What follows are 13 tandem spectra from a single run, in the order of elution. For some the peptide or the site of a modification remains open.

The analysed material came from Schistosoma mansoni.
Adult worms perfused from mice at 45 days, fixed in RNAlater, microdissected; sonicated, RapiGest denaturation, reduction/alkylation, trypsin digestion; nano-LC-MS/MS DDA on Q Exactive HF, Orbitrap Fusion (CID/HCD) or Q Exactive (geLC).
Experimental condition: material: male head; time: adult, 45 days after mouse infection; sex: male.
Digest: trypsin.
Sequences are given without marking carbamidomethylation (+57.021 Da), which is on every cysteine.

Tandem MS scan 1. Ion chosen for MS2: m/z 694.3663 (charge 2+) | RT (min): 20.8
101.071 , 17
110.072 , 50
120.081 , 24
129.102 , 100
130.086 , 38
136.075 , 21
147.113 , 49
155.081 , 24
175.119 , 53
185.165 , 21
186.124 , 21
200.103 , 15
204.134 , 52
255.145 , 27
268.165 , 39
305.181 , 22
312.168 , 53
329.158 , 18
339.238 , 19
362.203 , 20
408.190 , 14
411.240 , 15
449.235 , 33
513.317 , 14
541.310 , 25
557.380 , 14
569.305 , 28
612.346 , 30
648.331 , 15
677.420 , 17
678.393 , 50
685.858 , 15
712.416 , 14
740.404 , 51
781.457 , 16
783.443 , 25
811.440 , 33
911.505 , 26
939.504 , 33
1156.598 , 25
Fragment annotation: 147.113 [y1]; 204.134 [y2]; 305.181 [y3]; 362.203 [y4]; 449.235 [y5]; 648.331 [y7]; 329.158 [b3]; 541.310 [b5]; 612.346 [b6]; 740.404 [b7]; 811.440 [b8]; 939.504 [b9]; 129.102 [y1-H2O]; 130.086 [y1-NH3]; 186.124 [y2-H2O]; 1156.598 [y12-H2O]; 513.317 [a5]; 783.443 [a8]; 911.505 [a9]; 685.858 [precursor-NH3++]; 101.071 [Q immonium]
Peptide call: GRDVIAQAQSGTGK (confidence 99%)
Calculated monoisotopic mass: 1386.7215 Da
Intensity explained: 56%
Measured neutral mass: 1386.718 Da

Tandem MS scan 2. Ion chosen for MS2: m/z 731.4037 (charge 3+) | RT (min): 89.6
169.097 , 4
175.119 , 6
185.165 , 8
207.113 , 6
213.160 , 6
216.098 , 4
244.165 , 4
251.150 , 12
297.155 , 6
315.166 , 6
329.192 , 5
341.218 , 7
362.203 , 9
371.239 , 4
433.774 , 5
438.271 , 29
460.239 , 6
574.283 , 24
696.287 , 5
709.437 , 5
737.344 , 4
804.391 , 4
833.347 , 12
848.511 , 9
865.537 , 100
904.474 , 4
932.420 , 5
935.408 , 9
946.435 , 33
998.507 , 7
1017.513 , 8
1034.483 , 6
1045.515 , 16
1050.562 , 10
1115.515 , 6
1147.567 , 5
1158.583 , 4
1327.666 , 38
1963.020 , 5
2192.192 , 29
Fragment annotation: 175.119 [y1]; 329.192 [y3]; 865.537 [y8]; 213.160 [b2]; 998.507 [b9]; 1327.666 [b12]; 848.511 [y8-NH3]; 1963.020 [y18-NH3]; 185.165 [a2]; 2192.192 [precursor]
Peptide call: VLMATNRPDTLDPALVRPGR (confidence 90%)
Calculated monoisotopic mass: 2191.1896 Da
Intensity explained: 45%
Measured neutral mass: 2191.189 Da
Likely interfering peptide: LHEDLSHNVLVTMEPDSGAK/3 at m/z 731.36, with 251.150 [b2]; 362.203 [y4]; 574.283 [y6]; 935.408 [y9]; 946.435 [b8]; 1034.483 [y10]; 1147.567 [y11]; 1158.583 [b10]

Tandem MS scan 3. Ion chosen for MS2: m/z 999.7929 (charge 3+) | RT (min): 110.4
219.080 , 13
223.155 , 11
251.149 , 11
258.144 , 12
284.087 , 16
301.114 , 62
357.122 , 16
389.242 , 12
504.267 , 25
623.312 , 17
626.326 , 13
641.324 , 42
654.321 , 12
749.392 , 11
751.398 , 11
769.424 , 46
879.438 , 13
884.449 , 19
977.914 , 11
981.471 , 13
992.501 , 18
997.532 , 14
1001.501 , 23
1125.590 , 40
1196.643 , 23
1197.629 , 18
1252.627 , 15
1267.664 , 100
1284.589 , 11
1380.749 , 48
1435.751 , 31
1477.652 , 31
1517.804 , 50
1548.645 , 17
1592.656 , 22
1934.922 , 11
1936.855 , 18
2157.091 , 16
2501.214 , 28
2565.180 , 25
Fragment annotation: 389.242 [y3]; 504.267 [y4]; 641.324 [y5]; 769.424 [y6]; 884.449 [y7]; 997.532 [y8]; 1125.590 [y10]; 1267.664 [y12]; 1380.749 [y13]; 1517.804 [y14]; 301.114 [b3]; 258.144 [y2-H2O]; 623.312 [y5-H2O]; 2157.091 [y20-CH4SO]; 284.087 [b3-NH3]; 219.080 [internal MS]; 223.155 [internal IH-CO]; 251.149 [internal IH]
Peptide call: NADMSEEM[Oxidation]QEDAIHIAAGAIDKHDLEK (confidence 55%); or NADM[Oxidation]SEEMQEDAIHIAAGAIDKHDLEK (confidence 30%)
Same sequence; the site is what is uncertain.
Protein match: Dynein light chain (DLC, Q94758)
Protein positions: 10-36
Measured neutral mass: 2996.357 Da

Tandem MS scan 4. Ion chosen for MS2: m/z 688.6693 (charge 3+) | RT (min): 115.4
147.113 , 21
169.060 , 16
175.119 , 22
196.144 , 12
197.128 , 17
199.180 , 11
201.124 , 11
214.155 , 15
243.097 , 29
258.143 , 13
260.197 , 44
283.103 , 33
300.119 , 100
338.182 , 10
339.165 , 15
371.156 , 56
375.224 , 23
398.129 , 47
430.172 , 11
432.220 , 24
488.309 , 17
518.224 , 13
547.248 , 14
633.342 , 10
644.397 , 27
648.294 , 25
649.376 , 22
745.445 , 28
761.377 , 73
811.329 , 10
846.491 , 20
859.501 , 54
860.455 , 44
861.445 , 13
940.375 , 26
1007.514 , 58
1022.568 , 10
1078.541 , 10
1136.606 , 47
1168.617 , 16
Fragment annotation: 147.113 [y1]; 260.197 [y2]; 375.224 [y3]; 488.309 [y4]; 644.397 [y6]; 745.445 [y7]; 846.491 [y8]; 169.060 [b2-H2O]; 283.103 [b3-H2O]; 398.129 [b4-H2O]; 811.329 [b7-H2O]; 940.375 [b8-H2O]; 258.143 [internal TGV]; 430.172 [internal YHE]
Peptide call: EGNDLYHEM[Oxidation]ITTGVIDLK (confidence 90%)
Calculated monoisotopic mass: 2062.9881 Da
Intensity explained: 31%
Protein match: ATP synthase subunit beta (A0A3Q0KEM2)
Protein positions: 231-248
Measured neutral mass: 2062.986 Da

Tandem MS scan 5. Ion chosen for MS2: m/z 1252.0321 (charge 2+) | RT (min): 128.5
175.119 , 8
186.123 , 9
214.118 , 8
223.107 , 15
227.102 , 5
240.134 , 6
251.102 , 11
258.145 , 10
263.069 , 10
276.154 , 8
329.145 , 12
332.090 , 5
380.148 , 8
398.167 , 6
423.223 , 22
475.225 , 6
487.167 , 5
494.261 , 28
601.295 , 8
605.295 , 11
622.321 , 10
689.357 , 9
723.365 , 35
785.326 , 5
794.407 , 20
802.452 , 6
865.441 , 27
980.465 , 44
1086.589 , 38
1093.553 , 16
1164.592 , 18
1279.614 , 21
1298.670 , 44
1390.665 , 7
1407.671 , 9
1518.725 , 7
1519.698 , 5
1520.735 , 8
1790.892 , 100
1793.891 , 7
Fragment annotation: 276.154 [y2]; 423.223 [y3]; 494.261 [y4]; 622.321 [y5]; 723.365 [y6]; 794.407 [y7]; 865.441 [y8]; 980.465 [y9]; 1093.553 [y10]; 1164.592 [y11]; 1279.614 [y12]; 1407.671 [y13]; 214.118 [b2]; 329.145 [b3]; 258.145 [y2-H2O]; 605.295 [y5-NH3]; 186.123 [a2]; 263.069 [internal DM[Oxidation]]
Peptide call: NVDM[Oxidation]SEEM[Oxidation]QQDAIDAATQAFEK (confidence 99%)
Calculated monoisotopic mass: 2502.0526 Da
Intensity explained: 50%
Protein match: Dynein light chain (A0A5K4F7F9)
Protein positions: 12-33
Measured neutral mass: 2502.050 Da

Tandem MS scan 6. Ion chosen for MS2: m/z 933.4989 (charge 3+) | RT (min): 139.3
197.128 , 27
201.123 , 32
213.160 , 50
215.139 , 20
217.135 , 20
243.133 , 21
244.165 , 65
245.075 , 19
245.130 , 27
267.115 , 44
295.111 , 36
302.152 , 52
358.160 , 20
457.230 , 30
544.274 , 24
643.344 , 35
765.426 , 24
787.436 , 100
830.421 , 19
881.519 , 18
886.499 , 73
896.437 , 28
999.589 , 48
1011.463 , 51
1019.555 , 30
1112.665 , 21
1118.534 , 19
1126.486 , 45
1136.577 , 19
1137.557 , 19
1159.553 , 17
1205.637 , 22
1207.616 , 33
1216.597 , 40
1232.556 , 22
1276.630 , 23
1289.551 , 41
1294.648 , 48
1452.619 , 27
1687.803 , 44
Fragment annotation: 244.165 [y2]; 787.436 [y8]; 886.499 [y9]; 999.589 [y10]; 1112.665 [y11]; 213.160 [b2]; 457.230 [b4]; 1216.597 [b11]; 358.160 [internal LED]
Peptide call: VLEDAGMKKEDIDEIILVGGSTQIPK (confidence 90%)
Calculated monoisotopic mass: 2797.4783 Da
Intensity explained: 33%
Protein match: Putative heat shock protein 70 (Hsp70) (G4V910)
Protein positions: 341-366
Measured neutral mass: 2797.475 Da

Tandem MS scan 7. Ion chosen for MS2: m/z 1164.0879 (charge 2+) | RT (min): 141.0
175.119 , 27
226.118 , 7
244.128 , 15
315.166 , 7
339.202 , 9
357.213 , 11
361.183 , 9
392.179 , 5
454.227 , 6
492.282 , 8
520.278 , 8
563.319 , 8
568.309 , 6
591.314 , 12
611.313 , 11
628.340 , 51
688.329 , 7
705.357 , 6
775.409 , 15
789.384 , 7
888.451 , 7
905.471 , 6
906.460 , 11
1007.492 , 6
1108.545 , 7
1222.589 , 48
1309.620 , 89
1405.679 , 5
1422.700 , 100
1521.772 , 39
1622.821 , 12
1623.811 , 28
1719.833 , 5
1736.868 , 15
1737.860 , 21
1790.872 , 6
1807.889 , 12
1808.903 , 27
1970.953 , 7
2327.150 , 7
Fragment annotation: 175.119 [y1]; 361.183 [y3]; 628.340 [y6]; 775.409 [y7]; 1007.492 [y9]; 1108.545 [y10]; 1222.589 [y12]; 1309.620 [y13]; 1422.700 [y14]; 1521.772 [y15]; 1622.821 [y16]; 1736.868 [y17]; 1807.889 [y18]; 1970.953 [y19]; 244.128 [b2]; 357.213 [b3]; 520.278 [b4]; 591.314 [b5]; 705.357 [b6]; 905.471 [b8]; 611.313 [y6-NH3]; 1405.679 [y14-NH3]; 1719.833 [y17-NH3]; 1790.872 [y18-NH3]; 226.118 [b2-H2O]; 339.202 [b3-H2O]; 688.329 [b6-NH3]; 789.384 [b7-NH3]; 888.451 [b8-NH3]; 492.282 [a4]; 563.319 [a5]; 315.166 [internal NTV]; 392.179 [internal DLY]; 454.227 [internal PGIAD]; 1737.860 [y17 iso1]
Peptide call: KDLYANTVLSGGTTMFPGIADR (confidence 99%)
Calculated monoisotopic mass: 2326.1627 Da
Intensity explained: 89%
Protein match: Actin-2 (P53471)
Protein positions: 292-313
Measured neutral mass: 2326.161 Da

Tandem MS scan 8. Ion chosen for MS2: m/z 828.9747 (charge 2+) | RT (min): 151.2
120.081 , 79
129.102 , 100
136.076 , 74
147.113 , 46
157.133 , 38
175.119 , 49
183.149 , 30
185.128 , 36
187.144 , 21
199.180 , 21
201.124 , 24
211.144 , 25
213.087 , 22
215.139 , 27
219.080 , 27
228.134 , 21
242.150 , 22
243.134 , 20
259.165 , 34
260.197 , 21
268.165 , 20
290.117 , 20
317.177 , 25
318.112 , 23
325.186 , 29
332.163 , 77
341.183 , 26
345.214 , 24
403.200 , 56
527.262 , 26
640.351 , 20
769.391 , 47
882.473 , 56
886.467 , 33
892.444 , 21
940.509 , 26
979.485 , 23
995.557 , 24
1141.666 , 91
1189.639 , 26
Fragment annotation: 147.113 [y1]; 260.197 [y2]; 1141.666 [y9]; 185.128 [b2]; 332.163 [b3]; 403.200 [b4]; 129.102 [y1-H2O]; 268.165 [b3-CH4SO]; 157.133 [a2]; 290.117 [internal AM[Oxidation]A]; 341.183 [internal PDK]; 527.262 [internal PDKW]; 769.391 [internal PDKWIE]
Peptide call: LAM[Oxidation]AIPDKWIELLK (confidence 90%)
Calculated monoisotopic mass: 1655.9321 Da
Intensity explained: 42%
Measured neutral mass: 1655.935 Da

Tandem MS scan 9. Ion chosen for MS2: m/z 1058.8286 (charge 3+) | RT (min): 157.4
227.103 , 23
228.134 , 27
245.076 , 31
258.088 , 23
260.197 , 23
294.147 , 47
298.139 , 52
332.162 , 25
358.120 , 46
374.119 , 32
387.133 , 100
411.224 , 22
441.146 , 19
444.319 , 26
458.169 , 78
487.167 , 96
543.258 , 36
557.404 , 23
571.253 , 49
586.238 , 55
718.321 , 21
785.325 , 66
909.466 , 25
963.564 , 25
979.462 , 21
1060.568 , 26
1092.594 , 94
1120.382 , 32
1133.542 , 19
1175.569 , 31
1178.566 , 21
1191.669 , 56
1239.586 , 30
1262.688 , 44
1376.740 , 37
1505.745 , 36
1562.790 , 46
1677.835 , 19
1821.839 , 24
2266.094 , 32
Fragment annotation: 294.147 [y2]; 258.088 [b2]; 387.133 [b3]; 458.169 [b4]; 571.253 [b5]; 718.321 [b6]; 909.466 [y8-CH4SO]; 1175.569 [y10-CH4SO]; 543.258 [a5]; 298.139 [internal PEA]; 332.162 [internal PSF]; 411.224 [internal PEAL]
Peptide call: CPEALFQPSFLGMEASGIHETTYNSIM[Oxidation]K (confidence 85%)
Calculated monoisotopic mass: 3173.4508 Da
Intensity explained: 33%
Measured neutral mass: 3173.464 Da

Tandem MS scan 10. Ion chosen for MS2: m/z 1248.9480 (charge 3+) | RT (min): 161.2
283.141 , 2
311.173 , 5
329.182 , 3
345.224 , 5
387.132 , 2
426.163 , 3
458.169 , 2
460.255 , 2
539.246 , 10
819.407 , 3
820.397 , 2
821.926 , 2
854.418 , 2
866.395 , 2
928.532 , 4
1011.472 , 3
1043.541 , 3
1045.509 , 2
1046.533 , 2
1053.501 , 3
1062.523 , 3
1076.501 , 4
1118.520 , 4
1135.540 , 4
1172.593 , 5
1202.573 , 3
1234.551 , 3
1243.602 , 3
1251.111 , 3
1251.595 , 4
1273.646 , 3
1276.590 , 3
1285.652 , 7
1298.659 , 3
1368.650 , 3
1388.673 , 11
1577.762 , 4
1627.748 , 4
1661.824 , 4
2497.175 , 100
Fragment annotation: 345.224 [y3]; 460.255 [y4]; 928.532 [y8]; 1043.541 [y9]; 1172.593 [y10]; 1285.652 [y11]; 329.182 [b3]; 1011.472 [b20++]; 311.173 [b3-H2O]; 1076.501 [b21-NH3++]
Peptide call: NTLKDM[Oxidation]AVATGGIVFGDEADM[Oxidation]YKLEDVQLQDLGR (confidence 60%)
Measured neutral mass: 3743.822 Da

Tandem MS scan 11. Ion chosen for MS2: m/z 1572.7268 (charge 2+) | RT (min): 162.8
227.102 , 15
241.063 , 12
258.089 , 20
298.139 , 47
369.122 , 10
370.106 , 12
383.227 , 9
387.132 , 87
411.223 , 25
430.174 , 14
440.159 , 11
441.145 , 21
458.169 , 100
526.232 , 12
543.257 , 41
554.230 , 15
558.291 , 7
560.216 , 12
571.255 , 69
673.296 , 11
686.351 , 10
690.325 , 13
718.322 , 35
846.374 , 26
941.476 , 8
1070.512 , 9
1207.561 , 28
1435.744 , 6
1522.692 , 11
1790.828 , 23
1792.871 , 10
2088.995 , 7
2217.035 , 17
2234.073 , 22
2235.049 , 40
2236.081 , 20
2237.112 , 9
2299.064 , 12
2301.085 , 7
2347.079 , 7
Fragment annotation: 941.476 [y8]; 1070.512 [y9]; 1207.561 [y10]; 2299.064 [y21]; 258.089 [b2]; 387.132 [b3]; 458.169 [b4]; 571.255 [b5]; 718.322 [b6]; 846.374 [b7]; 1790.828 [y17-CH4SO]; 369.122 [b3-H2O]; 440.159 [b4-H2O]; 430.174 [a4]; 543.257 [a5]; 690.325 [a6]; 227.102 [internal PE]; 298.139 [internal PEA]; 411.223 [internal PEAL]; 558.291 [internal PEALF]; 686.351 [internal PEALFQ]
Peptide call: CPEALFQPSFLGM[Oxidation]ESAGVHETTFNSIMK (confidence 90%)
Calculated monoisotopic mass: 3143.4402 Da
Intensity explained: 70%
Protein match: Actin-2 (P53471)
Protein positions: 258-285
Measured neutral mass: 3143.439 Da

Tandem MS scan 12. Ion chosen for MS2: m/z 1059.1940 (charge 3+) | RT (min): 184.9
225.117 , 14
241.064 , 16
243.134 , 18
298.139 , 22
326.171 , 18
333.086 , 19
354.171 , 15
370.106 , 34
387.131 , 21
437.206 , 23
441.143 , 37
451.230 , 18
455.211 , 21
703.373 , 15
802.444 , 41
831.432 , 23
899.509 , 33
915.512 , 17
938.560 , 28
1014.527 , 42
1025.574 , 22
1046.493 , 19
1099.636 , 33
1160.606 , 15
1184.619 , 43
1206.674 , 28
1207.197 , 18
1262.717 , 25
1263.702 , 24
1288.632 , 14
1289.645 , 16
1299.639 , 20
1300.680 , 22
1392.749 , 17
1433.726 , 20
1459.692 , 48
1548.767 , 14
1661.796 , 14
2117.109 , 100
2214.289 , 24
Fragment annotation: 899.509 [y7]; 1014.527 [y8]; 1184.619 [y10]; 1299.639 [y11]; 1459.692 [y12]; 703.373 [b7]; 831.432 [b8]; 1288.632 [b12]; 333.086 [internal CDG]; 1289.645 [b12 iso1]
Peptide call: RTLSSSAQTNLEIDSLCDGIDFYTVITR (confidence 90%)
Calculated monoisotopic mass: 3174.5503 Da
Intensity explained: 27%
Measured neutral mass: 3174.560 Da

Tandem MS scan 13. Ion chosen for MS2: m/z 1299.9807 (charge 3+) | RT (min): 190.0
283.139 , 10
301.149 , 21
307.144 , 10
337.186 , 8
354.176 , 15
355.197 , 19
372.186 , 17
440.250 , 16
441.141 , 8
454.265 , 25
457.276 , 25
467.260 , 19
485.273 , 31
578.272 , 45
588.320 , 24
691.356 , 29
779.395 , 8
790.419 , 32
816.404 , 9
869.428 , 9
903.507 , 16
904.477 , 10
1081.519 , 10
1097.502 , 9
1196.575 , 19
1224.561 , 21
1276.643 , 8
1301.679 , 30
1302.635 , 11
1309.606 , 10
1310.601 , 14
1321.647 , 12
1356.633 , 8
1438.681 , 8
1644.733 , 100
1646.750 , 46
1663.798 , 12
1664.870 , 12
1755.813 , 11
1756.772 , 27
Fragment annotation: 307.144 [y2]; 588.320 [y5]; 816.404 [y8]; 1224.561 [y12]; 1644.733 [y16]; 485.273 [b6]; 467.260 [b6-H2O]; 457.276 [a6]; 283.139 [internal QPG]; 301.149 [internal SGGV]; 355.197 [internal PVSA]; 440.250 [internal TIQP]; 454.265 [internal PVSAV]
Peptide call: ALSGGVLPVSAVLADDSVM[Oxidation]LTIQPGEHGSTYGGNPLACK (confidence 60%)
Measured neutral mass: 3896.920 Da